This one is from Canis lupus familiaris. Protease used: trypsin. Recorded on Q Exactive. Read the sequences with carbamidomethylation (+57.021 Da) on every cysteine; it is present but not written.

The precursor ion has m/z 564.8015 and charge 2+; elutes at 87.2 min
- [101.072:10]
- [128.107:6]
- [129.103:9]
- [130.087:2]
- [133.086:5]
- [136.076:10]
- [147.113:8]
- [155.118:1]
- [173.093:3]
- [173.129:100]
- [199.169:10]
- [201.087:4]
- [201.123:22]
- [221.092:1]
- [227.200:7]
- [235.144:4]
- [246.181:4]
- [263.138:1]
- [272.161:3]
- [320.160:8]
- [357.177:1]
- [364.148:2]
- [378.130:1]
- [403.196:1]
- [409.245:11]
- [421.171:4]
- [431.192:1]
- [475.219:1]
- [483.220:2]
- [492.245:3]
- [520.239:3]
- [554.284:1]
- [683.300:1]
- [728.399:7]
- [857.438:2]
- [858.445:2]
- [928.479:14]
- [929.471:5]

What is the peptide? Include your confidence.
TVAEYGVYVK (confidence 99%)

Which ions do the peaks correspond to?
{"y1-H2O+": 129.10, "y1-NH3+": 130.09, "imm(Y)": 136.08, "y1+": 147.11, "internal-AE-CO": 173.09, "a2+": 173.13, "internal-AE": 201.09, "b2+": 201.12, "internal-YG": 221.09, "internal-VY-CO": 235.14, "y2+": 246.18, "internal-VY": 263.14, "b3+": 272.16, "internal-YGV": 320.16, "internal-AEY": 364.15, "y3+": 409.25, "internal-AEYG": 421.17, "y6+": 728.40, "y7+": 857.44, "y7+ isotope": 858.45, "y8+": 928.48}

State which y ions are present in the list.
y1, y2, y3, y6, y7 and y8.

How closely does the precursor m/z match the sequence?
The m/z calculates to 564.8004, so the error is +1.9 ppm.

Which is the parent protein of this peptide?
Haptoglobin (HP, P19006), residues 305 to 314 (not unique: other genes encoding it, 2).